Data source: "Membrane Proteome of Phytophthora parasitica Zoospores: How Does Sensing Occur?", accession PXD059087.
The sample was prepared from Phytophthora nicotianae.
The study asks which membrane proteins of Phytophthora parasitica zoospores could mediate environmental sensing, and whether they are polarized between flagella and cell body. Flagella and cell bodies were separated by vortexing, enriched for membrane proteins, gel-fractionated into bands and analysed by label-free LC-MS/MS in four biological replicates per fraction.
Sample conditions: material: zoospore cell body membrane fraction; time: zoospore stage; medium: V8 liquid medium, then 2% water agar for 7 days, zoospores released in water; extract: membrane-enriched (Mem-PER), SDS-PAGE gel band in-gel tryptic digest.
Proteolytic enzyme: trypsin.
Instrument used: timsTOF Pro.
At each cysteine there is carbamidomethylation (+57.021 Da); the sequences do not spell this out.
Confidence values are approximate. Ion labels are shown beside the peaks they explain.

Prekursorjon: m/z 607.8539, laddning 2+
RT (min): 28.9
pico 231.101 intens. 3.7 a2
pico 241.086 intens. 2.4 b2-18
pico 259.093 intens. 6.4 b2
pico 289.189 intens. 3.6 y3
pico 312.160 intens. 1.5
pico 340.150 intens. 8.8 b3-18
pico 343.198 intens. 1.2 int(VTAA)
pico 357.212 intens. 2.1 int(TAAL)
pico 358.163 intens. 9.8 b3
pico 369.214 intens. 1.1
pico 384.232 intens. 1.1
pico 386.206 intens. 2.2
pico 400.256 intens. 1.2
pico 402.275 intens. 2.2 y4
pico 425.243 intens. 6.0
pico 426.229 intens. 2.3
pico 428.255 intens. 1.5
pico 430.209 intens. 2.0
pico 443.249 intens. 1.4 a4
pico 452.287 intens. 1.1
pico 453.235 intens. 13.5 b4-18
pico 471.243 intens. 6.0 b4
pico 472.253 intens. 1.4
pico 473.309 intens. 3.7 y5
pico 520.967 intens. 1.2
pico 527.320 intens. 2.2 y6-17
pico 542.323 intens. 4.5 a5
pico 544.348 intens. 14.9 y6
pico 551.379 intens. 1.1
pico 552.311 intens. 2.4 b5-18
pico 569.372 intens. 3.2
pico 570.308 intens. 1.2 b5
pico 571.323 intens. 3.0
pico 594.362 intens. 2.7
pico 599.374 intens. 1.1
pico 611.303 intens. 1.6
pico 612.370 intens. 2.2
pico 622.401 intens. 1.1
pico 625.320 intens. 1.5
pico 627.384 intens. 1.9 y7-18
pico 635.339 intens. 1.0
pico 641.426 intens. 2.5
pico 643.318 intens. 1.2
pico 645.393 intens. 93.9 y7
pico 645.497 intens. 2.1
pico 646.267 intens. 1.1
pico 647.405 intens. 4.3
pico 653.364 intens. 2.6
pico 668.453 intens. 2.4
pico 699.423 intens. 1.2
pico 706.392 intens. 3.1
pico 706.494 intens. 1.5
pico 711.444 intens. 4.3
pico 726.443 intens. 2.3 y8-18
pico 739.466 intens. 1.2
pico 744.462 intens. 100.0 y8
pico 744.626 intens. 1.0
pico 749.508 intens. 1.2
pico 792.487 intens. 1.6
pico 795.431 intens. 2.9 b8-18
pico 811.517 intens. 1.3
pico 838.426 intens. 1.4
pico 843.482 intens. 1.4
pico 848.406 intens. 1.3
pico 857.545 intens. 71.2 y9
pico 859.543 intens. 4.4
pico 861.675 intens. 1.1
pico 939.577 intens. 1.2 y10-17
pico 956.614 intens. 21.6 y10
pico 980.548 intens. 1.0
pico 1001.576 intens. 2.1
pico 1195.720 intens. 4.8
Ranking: {"EEVLVTAALAAK": "confident"}
Elemental formula: C54H95N13O18
Monoisotopic mass: 1213.6918 Da
Error: +1.2 ppm
Matched intensity: 81%
Bonds covered: 8 of 11
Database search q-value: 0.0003